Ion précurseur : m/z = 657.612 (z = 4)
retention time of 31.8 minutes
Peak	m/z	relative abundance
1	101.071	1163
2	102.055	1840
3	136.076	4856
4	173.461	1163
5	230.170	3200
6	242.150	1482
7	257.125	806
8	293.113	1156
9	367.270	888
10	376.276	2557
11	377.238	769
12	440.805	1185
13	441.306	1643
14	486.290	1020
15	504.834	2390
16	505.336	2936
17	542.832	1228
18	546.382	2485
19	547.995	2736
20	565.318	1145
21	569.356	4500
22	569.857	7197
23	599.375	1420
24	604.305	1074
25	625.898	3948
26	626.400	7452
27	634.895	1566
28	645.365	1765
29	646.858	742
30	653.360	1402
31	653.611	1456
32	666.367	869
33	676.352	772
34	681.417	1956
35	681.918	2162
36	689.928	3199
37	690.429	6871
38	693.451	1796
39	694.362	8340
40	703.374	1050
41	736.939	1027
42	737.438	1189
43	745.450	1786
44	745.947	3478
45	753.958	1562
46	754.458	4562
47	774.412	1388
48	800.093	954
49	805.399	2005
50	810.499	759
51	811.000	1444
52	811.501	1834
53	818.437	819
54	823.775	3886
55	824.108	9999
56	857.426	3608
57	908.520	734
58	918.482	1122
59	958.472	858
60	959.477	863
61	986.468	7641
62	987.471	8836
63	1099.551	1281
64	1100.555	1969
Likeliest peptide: no confident match
Precursor neutral mass: 2626.419 Da

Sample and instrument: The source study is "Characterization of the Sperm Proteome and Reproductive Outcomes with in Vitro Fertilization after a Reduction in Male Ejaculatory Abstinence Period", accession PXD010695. The sample was sourced from Homo sapiens. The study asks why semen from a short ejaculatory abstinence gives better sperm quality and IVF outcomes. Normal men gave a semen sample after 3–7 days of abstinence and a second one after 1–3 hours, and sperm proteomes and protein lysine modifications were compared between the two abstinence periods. Recorded for this sample: material: sperm from semen; clinical group: normal. Digestion protease: trypsin. Mass spectrometer Orbitrap Fusion, fragmentation HCD.